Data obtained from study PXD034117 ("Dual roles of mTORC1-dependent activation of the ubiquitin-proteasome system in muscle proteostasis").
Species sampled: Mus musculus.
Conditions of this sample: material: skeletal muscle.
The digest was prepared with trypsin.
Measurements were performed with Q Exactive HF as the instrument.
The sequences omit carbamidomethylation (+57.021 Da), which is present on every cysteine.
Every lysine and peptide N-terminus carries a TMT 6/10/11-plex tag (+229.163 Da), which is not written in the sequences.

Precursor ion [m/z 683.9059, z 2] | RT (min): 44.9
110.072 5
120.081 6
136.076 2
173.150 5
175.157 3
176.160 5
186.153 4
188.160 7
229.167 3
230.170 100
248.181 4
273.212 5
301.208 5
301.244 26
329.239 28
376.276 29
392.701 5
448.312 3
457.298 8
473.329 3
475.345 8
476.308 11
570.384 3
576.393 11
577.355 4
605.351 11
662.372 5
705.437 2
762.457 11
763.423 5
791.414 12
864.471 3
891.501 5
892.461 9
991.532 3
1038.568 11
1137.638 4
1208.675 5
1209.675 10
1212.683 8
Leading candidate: VFEGETVK
Certainty: 0.99
Mods: only the fixed ones
Calculated mass: 1365.7910 Da
Explained intensity: 76%
Bonds covered: 7 of 7
Species: Mus musculus
Assigned peaks: 120.081 is imm F | 230.170 is intact tag | 301.244 is a1 | 329.239 is b1 | 376.276 is y1 | 448.312 is a2 | 475.345 is y2 | 476.308 is b2 | 576.393 is y3 | 577.355 is a3 | 605.351 is b3 | 662.372 is b4 | 705.437 is y4 | 762.457 is y5 | 763.423 is a5 | 791.414 is b5 | 864.471 is a6 | 891.501 is y6 | 892.461 is b6 | 991.532 is b7 | 1038.568 is y7